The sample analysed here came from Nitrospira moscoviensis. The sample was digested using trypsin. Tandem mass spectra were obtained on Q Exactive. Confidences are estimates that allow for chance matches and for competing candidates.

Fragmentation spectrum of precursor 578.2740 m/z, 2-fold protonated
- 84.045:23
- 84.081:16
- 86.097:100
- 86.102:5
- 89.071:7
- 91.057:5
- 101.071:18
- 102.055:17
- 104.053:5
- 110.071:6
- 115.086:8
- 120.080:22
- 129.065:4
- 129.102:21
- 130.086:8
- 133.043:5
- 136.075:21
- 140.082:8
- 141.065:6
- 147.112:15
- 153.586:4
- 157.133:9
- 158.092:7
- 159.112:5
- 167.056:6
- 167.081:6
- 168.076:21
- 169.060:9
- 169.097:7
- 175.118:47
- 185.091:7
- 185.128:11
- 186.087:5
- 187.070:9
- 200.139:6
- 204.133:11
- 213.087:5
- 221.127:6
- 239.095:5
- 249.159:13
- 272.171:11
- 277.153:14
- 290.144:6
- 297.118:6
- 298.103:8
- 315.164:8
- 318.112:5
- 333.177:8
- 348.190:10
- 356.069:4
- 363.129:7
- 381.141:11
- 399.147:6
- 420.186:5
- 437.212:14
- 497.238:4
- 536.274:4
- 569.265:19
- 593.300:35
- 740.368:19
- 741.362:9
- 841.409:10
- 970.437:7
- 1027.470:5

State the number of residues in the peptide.
10 residues in total.

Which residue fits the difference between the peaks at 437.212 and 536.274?
The gap equals 99.062 and corresponds to valine (V), which has a residue mass of 99.068.

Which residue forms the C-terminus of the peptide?
It is arginine (R).

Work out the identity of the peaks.
  175.118 y1 +R
  290.144 y2 +D
  437.212 y3 +F
  536.274 y4 +V
  593.300 y5 +G
  740.368 y6 +F
  841.409 y7 +T
  1027.470 y9 +GE
  186.087 b2 +QG
  420.186 y3-17
  168.076 b2-18
  169.060 b2-17
  297.118 b3-18
  298.103 b3-17
  399.147 b4-17
  101.071 a1
  158.092 a2
  569.265 precursor-18^2+
  84.045 E-18 immonium
  102.055 E immonium
  120.080 F immonium

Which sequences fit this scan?
QGETFGVFDR, confident, 99%